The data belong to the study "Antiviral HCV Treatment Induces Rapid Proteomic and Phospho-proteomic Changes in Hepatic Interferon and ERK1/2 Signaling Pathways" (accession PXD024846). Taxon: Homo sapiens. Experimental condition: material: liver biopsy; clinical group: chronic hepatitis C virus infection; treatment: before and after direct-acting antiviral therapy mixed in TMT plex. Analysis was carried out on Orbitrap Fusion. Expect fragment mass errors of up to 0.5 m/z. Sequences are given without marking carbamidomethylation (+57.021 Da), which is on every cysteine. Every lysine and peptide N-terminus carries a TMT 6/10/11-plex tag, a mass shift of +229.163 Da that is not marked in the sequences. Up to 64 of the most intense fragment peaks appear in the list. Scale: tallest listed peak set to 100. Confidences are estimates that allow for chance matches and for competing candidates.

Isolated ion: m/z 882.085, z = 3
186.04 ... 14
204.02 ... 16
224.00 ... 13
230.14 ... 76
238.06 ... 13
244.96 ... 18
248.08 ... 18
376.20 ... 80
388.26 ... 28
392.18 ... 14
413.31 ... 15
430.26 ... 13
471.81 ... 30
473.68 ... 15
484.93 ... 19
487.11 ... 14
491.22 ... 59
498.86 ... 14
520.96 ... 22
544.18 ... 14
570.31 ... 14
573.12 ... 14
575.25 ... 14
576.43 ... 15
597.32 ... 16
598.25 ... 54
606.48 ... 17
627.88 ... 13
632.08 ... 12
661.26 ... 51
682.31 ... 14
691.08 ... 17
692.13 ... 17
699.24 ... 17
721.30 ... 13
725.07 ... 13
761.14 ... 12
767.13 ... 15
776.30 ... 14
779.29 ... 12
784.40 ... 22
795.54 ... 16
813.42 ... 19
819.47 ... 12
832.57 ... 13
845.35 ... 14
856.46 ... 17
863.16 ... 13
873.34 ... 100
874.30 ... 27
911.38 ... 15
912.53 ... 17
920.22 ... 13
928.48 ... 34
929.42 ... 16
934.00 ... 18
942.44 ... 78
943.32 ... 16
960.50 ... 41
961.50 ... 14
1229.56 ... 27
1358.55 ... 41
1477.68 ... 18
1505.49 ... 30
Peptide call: ASPITNDGEDEFVPS[+79.9663]DGLDK (confident)
Modified residues: phosphorylation on S15
Chemical formula: C105[13C]8H177N24[15N]2O44P
Intensity explained: 41%
Backbone bonds with an ion: 11 of 19
Source protein: DNA topoisomerase 2-beta (TOP2B, Q02880)
Position in protein: 1399-1418
Protein's organism: Homo sapiens
Neutral mass: 2643.233 Da
Assignments:
186.04 ... 14 unknown
204.02 ... 16 unknown
224.00 ... 13 unknown
230.14 ... 76 unknown
238.06 ... 13 unknown
244.96 ... 18 unknown
248.08 ... 18 unknown
376.20 ... 80 y1
388.26 ... 28 b2
392.18 ... 14 unknown
413.31 ... 15 unknown
430.26 ... 13 unknown
471.81 ... 30 unknown
473.68 ... 15 unknown
484.93 ... 19 unknown
487.11 ... 14 unknown
491.22 ... 59 y2
498.86 ... 14 unknown
520.96 ... 22 unknown
544.18 ... 14 unknown
570.31 ... 14 y8^2+ or a4
573.12 ... 14 unknown
575.25 ... 14 unknown
576.43 ... 15 unknown
597.32 ... 16 unknown
598.25 ... 54 b4
606.48 ... 17 b10-H2O^2+
627.88 ... 13 unknown
632.08 ... 12 unknown
661.26 ... 51 y4
682.31 ... 14 unknown
691.08 ... 17 unknown
692.13 ... 17 unknown
699.24 ... 17 b5 or y10-H2O^2+
721.30 ... 13 unknown
725.07 ... 13 unknown
761.14 ... 12 unknown
767.13 ... 15 unknown
776.30 ... 14 y5
779.29 ... 12 unknown
784.40 ... 22 unknown
795.54 ... 16 unknown
813.42 ... 19 b6
819.47 ... 12 unknown
832.57 ... 13 unknown
845.35 ... 14 y6-H3PO4
856.46 ... 17 unknown
863.16 ... 13 unknown
873.34 ... 100 unknown
874.30 ... 27 unknown
911.38 ... 15 b7-NH3
912.53 ... 17 unknown
920.22 ... 13 unknown
928.48 ... 34 b7
929.42 ... 16 b7 13C
934.00 ... 18 unknown
942.44 ... 78 y7-H3PO4
943.32 ... 16 unknown
960.50 ... 41 unknown
961.50 ... 14 unknown
1229.56 ... 27 b10
1358.55 ... 41 b11
1477.68 ... 18 unknown
1505.49 ... 30 b12